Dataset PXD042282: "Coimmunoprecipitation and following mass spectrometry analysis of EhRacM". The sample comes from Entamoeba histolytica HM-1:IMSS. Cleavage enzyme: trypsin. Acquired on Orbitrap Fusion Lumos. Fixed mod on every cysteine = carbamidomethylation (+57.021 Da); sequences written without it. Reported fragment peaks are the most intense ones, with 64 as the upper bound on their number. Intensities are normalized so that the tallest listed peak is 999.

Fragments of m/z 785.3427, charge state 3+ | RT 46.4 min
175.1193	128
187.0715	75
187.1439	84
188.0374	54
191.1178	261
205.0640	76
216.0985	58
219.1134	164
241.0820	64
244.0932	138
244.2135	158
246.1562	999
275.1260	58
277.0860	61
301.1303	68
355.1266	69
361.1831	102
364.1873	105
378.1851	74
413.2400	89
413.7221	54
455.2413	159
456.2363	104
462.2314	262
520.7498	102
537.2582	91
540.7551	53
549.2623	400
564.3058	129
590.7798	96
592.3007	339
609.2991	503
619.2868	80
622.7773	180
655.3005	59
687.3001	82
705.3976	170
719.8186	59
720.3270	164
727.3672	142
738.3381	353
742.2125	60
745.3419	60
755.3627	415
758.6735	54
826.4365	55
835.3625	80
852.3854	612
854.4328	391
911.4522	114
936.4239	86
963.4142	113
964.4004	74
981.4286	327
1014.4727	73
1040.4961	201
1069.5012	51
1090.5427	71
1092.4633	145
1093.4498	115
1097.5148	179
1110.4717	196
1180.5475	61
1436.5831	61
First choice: AFVHHYVGEGM(+15.99)EENEFTDAR - 99%
Mods: oxidation on M11; Monoisotopic mass: 2353.0070 Da; Error: -0.3 ppm; Intensity explained: 82%; Precursor neutral mass: 2353.006 Da; Residues whose order the peaks leave open: A1-F2, V3-H4
Annotated peaks:
ion	m/z
y(1) +R	175.1193
y(2) +A	246.1562
y(3) +D	361.1831
y(4) +T	462.2314
y(5) +F	609.2991
y(6) +E	738.3381
y(7) +N	852.3854
y(8) +E	981.4286
y(9) +E	1110.4717
b(2) +AF	219.1134
b(4) +VH	455.2413
b(5) +H	592.3007
b(6) +Y	755.3627
b(6)++	378.1851
b(7) +V	854.4328
b(8) +G	911.4522
b(9) +E	1040.4961
b(9)++	520.7498
b(10) +G	1097.5148
b(10)++	549.2623
b(11)++ +M(+15.99)	622.7773
b(12)++ +E	687.3001
y(6)-H2O	720.3270
y(7)-NH3	835.3625
y(8)-H2O	963.4142
y(8)-NH3	964.4004
y(9)-H2O	1092.4633
y(9)-NH3	1093.4498
b(11)-CH4SO	1180.5475
a(2)	191.1178
a(5)	564.3058
a(6)	727.3672
a(7)	826.4365
internal GE	187.0715
internal GM(+15.99)	205.0640
internal EN-CO	216.0985
internal EN	244.0932
internal HH	275.1260
internal M(+15.99)E	277.0860
internal HY	301.1303
internal VHHY	537.2582